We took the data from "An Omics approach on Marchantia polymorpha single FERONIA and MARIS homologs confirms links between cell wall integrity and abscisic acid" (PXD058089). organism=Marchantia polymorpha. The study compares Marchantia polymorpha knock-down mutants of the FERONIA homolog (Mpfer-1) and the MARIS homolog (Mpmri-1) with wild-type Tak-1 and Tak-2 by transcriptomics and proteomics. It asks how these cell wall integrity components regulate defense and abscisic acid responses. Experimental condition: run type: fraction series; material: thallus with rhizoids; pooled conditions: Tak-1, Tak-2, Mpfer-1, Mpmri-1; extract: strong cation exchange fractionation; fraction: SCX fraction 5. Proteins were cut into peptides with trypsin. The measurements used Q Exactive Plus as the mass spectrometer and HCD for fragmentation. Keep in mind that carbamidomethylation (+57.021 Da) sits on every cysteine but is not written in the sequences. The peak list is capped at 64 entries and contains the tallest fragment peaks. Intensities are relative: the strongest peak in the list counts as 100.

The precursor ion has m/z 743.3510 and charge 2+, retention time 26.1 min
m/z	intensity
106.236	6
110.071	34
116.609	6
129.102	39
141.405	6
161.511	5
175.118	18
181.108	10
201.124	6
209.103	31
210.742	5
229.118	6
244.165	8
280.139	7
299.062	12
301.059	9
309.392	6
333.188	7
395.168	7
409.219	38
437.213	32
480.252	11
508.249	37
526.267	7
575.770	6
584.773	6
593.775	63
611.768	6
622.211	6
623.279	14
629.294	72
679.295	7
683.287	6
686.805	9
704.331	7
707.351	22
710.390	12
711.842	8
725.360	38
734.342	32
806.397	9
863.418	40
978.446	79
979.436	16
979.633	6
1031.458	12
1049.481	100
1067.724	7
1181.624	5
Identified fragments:
1049.481,y11
978.446,y10
629.294,y13^2
593.775,y12^2
863.418,y9
409.219,a4
508.249,b5
110.071,H immonium
734.342,prec-H2O^2
437.213,b4
209.103,internal AH
175.118,y1
623.279,b6
480.252,a5
181.108,internal AH-CO
686.805,y14^2
806.397,y8
280.139,internal AHA
333.188,y3
395.168,internal DAHA
229.118,b2
584.773,y12-H2O^2
201.124,a2
Candidate sequences:
1. LDAHAN[Deamidated]GTESGVASR, high, 99%
Modified residues: deamidation on N6
Elemental formula: C59H96N20O25
Intensity explained: 71%
Bond coverage: 9 of 14
From protein: Phospholipase A1 (AXG93_223s1230, A0A176W5H7)
Position in protein: 149-163
Taxon: Marchantia polymorpha
Precursor neutral mass: 1484.687 Da